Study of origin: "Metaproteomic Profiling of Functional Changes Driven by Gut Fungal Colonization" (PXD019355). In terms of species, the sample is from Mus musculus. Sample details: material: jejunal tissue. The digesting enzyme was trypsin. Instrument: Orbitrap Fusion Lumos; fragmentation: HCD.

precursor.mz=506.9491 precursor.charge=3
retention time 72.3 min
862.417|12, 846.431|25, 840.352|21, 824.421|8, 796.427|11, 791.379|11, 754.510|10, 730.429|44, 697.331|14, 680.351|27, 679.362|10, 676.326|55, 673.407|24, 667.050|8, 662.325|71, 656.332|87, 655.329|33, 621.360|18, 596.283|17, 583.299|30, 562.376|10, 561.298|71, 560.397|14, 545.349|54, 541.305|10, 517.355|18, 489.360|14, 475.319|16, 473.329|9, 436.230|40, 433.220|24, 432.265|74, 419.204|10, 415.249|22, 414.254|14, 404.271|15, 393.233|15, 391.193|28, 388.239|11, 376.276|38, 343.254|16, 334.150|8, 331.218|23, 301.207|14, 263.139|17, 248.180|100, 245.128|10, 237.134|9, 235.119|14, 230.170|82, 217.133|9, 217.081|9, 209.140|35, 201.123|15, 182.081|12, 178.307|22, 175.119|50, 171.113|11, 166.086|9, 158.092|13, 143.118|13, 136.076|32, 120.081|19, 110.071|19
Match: [TMT6plex]-TTIQGLDGLSER
Conf.: confident, 99%
Formula: C61[13C]4H112N17[15N]O23
Monoisotopic mass: 1517.8252 Da
Precursor error: +0.2 ppm
Share of listed intensity explained: 37%
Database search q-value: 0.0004
Protein match: Fructose-bisphosphate aldolase B (Aldob, Q91Y97)
Protein positions: 123-134
Order taken from the database: G8-L9, S10-E11
Peak identities: y1-NH3 158.092, y1 175.119, intact tag 230.170, b1 331.218, y3 391.193, a2 404.271, b2-H2O 414.254, b2 432.265, a3 517.355, b3 545.349, y5 561.298, b4 673.407, y6 676.326, b5 730.429, y8 846.431